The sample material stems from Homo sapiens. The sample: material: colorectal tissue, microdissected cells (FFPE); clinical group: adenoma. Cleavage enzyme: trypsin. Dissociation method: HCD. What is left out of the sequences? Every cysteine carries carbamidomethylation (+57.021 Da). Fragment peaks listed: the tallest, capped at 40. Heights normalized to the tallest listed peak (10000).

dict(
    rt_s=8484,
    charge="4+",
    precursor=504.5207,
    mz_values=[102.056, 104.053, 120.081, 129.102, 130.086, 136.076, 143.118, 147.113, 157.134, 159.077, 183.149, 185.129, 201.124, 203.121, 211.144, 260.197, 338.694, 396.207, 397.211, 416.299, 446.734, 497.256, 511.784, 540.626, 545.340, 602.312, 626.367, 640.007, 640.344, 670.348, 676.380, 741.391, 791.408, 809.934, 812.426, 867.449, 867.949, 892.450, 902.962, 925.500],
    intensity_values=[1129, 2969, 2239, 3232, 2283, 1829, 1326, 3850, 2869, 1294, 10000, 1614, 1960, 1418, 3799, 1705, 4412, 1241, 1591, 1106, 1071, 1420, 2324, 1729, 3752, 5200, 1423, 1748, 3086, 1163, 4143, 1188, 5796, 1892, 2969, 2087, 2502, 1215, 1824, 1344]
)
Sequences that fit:
  PLADGIRALDTTDMERLK [0.99]
PTMs: none; Cleavages seen: 12 of 17; Protein: Transcription elongation factor SPT6 (SUPT6H, Q7KZ85); Position in protein: 435-452; Taxon: Homo sapiens; Stretches of unproven order: G5-D10
Peak identities:
- 183.149: a2
- 791.408: y6
- 602.312: y16+++
- 338.694: y5++
- 676.380: y5
- 147.113: y1
- 211.144: b2
- 545.340: y4
- 129.102: y1-H2O
- 640.344: y17+++ iso1
- 104.053: immonium M
- 157.134: int LA-CO
- 867.949: y15++ iso1
- 511.784: b10++
- 130.086: y1-NH3
- 867.449: y15++
- 809.934: y14++
- 902.962: y16++
- 640.007: y17+++
- 260.197: y2
- 185.129: int LA
- 397.211: b4
- 497.256: y8++
- 396.207: y6++
- 892.450: y7
- 670.348: b13++
- 102.056: immonium E
- 416.299: y3
- 446.734: y7++